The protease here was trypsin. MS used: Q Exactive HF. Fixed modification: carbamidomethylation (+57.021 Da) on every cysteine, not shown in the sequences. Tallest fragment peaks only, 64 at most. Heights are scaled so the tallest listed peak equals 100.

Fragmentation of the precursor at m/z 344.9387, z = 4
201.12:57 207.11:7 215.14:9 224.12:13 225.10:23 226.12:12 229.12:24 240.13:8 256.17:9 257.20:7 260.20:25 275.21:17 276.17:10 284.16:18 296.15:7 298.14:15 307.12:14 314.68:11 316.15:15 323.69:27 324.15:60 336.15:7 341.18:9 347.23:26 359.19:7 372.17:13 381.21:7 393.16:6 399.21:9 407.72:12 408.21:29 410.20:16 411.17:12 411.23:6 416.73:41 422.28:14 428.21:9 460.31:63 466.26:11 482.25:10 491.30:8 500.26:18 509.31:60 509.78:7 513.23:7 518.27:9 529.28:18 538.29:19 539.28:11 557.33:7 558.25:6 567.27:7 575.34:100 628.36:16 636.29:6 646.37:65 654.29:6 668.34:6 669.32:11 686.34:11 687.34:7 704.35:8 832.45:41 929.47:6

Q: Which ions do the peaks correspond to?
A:
* 275.21 = y2
* 422.28 = y3
* 509.31 = y4
* 646.37 = y5
* 323.69 = y5^2
* 832.45 = y6
* 416.73 = y6^2
* 466.26 = y7^2
* 509.78 = y8^2
* 538.29 = y9^2
* 359.19 = b4
* 257.20 = y2-H2O
* 491.30 = y4-H2O
* 628.36 = y5-H2O
* 314.68 = y5-H2O^2
* 407.72 = y6-H2O^2
* 408.21 = y6-NH3^2
* 529.28 = y9-H2O^2
* 284.16 = b3-H2O
* 341.18 = b4-H2O
* 428.21 = b5-H2O
* 372.17 = internal HSF
* 500.26 = internal HSFK
* 558.25 = internal WHSF

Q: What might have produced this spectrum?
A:
1) STLGSVWHSFKK (confidence 0.99)

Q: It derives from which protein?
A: Chitinase-like protein EN03 isoform X1 (LOC113519442, A0A6J1X3D8), residues 170 to 181; number of other genes with the same peptide: 1.

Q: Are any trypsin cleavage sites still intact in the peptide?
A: 1 (after K11).